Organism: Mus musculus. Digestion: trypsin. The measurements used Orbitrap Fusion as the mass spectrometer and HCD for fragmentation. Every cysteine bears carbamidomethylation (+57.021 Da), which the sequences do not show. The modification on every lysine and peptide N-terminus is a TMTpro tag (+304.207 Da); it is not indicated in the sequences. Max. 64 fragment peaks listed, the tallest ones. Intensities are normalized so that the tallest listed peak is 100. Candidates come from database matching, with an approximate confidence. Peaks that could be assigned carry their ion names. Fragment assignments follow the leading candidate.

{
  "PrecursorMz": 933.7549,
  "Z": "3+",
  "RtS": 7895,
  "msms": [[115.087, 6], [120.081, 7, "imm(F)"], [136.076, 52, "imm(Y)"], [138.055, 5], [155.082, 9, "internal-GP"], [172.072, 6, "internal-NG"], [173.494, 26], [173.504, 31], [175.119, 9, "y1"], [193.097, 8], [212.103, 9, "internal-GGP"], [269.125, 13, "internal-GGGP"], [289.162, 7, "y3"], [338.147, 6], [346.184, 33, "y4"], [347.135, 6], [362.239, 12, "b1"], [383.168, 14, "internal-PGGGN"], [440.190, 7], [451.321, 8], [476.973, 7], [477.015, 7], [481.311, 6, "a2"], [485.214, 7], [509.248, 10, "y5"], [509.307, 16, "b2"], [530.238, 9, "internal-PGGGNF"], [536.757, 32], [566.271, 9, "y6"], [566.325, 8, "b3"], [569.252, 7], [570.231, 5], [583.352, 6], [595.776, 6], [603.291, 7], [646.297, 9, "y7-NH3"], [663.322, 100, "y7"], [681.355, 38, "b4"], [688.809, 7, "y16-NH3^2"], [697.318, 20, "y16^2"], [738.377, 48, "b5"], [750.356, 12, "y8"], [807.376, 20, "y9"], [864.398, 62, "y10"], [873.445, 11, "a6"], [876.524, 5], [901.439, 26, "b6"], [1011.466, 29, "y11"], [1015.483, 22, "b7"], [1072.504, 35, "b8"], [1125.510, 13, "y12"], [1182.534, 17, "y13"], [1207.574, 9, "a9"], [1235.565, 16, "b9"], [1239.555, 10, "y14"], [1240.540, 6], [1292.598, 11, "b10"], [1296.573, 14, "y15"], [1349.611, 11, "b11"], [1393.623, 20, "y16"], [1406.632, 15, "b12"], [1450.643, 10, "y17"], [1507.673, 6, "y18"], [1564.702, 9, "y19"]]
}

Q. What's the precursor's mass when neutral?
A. That works out to 2798.243 Da: (m/z − 1.00728) × 3.

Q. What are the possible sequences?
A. GFGDGYNGYGGGPGGGNFGGSPGYGGGR
Probability: 0.99
Alternatives: none

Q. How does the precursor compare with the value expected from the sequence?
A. Using the theoretical m/z of 933.7537, one obtains an error of +1.2 ppm.